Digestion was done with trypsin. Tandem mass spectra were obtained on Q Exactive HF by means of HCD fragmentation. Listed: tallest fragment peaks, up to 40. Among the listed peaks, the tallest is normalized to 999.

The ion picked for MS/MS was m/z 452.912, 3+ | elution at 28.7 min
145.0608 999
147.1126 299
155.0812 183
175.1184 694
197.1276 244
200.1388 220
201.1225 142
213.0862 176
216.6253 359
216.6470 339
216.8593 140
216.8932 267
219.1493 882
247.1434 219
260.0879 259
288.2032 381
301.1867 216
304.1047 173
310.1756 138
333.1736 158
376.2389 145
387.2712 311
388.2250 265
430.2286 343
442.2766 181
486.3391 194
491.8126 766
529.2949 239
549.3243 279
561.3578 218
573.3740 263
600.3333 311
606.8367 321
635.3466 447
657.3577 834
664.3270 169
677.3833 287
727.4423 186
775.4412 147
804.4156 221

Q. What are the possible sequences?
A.
- SGDDVRGPSVVLR (0.99)

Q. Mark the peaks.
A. 145.06 [b2], 155.08 [GP internal], 175.12 [y1], 260.09 [b3], 288.20 [y2], 387.27 [y3], 442.28 [y8 2+], 486.34 [y4], 491.81 [y9 2+], 549.32 [y10 2+], 573.37 [y5], 606.84 [y11 2+], 635.35 [y12 2+], 727.44 [y7]